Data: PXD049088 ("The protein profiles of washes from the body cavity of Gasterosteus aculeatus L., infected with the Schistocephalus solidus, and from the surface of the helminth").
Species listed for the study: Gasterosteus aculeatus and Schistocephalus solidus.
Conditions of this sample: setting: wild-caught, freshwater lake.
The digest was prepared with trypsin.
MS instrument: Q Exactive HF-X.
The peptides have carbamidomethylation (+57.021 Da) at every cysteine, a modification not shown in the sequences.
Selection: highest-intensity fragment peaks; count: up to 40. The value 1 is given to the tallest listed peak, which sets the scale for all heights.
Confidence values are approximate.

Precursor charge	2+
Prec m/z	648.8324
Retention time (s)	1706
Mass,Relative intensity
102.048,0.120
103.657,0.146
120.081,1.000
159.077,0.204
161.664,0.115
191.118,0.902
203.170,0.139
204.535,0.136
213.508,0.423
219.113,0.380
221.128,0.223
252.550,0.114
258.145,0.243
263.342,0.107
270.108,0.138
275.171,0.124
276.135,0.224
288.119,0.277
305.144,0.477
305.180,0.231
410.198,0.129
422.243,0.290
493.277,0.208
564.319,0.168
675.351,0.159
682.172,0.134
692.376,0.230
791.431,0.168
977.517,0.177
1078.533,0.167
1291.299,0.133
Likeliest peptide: AFTGEVQAAFQK (prob. 0.99)
Mods: none; Theoretical neutral mass: 1295.6510 Da; Error: -0.6 ppm; Intensity explained: 66%; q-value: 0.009; Order not fixed by the main ion series: A1-F2, G4-E5, Q11-K12
Fragment annotation: 120.081 [immonium F] | 159.077 [TG internal] | 191.118 [a2] | 219.113 [b2] | 258.145 [y2-NH3] | 270.108 [TGE-H2O internal] | 275.171 [y2] | 276.135 [FQ internal] | 288.119 [TGE internal] | 422.243 [y3] | 493.277 [y4] | 564.319 [y5] | 675.351 [y6-NH3] | 692.376 [y6] | 791.431 [y7] | 977.517 [y9] | 1078.533 [y10]